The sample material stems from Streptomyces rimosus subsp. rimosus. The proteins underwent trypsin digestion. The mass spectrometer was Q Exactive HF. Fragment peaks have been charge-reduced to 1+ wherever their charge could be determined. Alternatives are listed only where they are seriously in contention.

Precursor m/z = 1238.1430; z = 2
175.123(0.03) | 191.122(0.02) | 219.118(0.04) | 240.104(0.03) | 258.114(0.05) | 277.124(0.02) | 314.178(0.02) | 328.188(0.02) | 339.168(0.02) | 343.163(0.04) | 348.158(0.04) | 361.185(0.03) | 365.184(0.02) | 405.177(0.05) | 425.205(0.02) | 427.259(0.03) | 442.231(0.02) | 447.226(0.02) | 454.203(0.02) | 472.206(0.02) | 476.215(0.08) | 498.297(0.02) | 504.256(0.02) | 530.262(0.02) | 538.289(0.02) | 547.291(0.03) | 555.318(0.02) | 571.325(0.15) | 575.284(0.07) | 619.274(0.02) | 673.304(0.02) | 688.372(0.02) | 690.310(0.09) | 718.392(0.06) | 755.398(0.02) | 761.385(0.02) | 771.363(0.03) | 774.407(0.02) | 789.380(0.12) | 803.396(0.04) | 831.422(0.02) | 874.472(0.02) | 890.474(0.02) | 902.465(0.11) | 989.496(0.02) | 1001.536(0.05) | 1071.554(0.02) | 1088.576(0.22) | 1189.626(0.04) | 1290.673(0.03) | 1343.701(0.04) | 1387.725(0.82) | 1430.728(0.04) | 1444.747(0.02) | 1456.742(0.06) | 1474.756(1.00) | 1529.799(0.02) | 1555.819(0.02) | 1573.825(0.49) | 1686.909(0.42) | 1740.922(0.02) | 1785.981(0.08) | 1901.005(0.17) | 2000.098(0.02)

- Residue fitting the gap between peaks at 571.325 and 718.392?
  The peaks are 147.067 apart, matching phenylalanine (F) with residue mass 147.068.

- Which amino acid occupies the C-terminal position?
  Arginine, i.e. R.

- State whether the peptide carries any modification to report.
  No modification to report.

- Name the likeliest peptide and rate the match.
  AFEQVDVLVSPTTPTTAFPIGER
Estimated probability: 99%

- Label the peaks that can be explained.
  {"y3 +GER": 361.185, "y5 +PI": 571.325, "y6 +F": 718.392, "y8 +TA": 890.474, "y11 +TPT": 1189.626, "y12 +T": 1290.673, "y14 +SP": 1474.756, "y15 +V": 1573.825, "y16 +L": 1686.909, "y17 +V": 1785.981, "y18 +D": 1901.005, "b3 +AFE": 348.158, "b4 +Q": 476.215, "b5 +V": 575.284, "b6 +D": 690.310, "b7 +V": 789.380, "b8 +L": 902.465, "b9 +V": 1001.536, "b10 +S": 1088.576, "b13 +PTT": 1387.725, "y14-H2O": 1456.742, "y15-H2O": 1555.819, "b7-H2O": 771.363, "a5": 547.291, "a7": 761.385, "a8": 874.472, "internal-DVL": 328.188, "internal-QVD": 343.163, "internal-FEQ": 405.177, "internal-VDVL": 427.259, "internal-QVDV": 442.231, "internal-EQVD": 472.206}

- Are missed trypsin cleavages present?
  None were missed.